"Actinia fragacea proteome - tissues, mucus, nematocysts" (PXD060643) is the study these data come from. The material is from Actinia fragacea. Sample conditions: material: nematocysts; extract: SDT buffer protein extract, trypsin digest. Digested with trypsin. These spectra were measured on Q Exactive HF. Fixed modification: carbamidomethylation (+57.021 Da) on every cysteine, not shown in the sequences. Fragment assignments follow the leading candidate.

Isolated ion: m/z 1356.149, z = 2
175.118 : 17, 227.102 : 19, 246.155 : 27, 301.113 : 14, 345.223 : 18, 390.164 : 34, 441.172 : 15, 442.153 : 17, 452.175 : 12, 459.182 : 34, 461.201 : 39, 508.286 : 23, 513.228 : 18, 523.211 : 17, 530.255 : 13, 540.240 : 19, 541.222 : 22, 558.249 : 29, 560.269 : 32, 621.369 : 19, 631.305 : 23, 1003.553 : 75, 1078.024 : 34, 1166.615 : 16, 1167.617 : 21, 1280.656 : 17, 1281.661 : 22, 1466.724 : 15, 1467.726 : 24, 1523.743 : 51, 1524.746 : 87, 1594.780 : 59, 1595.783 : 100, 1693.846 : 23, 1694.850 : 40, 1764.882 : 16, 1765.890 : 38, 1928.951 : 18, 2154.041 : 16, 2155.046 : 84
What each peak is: 175.12 = y1 | 246.16 = y2 | 345.22 = y3 | 508.29 = y4 | 621.37 = y5 | 1003.55 = y9 | 1166.62 = y10 | 1280.66 = y11 | 1466.72 = y13 | 1523.74 = y14 | 1594.78 = y15 | 1693.85 = y16 | 1764.88 = y17 | 2154.04 = y20 | 459.18 = b5 | 558.25 = b6 | 441.17 = b5-H2O | 442.15 = b5-NH3 | 540.24 = b6-H2O | 541.22 = b6-NH3 | 530.26 = a6 | 227.10 = PE internal | 301.11 = N(deam)GQ internal | 390.16 = PEY internal | 461.20 = PEYA internal | 560.27 = PEYAV internal | 631.31 = PEYAVA internal | 1167.62 = y10+i | 1281.66 = y11+i | 1467.73 = y13+i | 1524.75 = y14+i | 1595.78 = y15+i | 1694.85 = y16+i
Hits:
* ASN(deam)GQVPEYAVAGGENYPGEVLYVAR (95%)
Molecular formula: C120H179N31O41
Protein: Natterin-4-like (LOC116306141, A0A6P8IY19)
Location: 32-57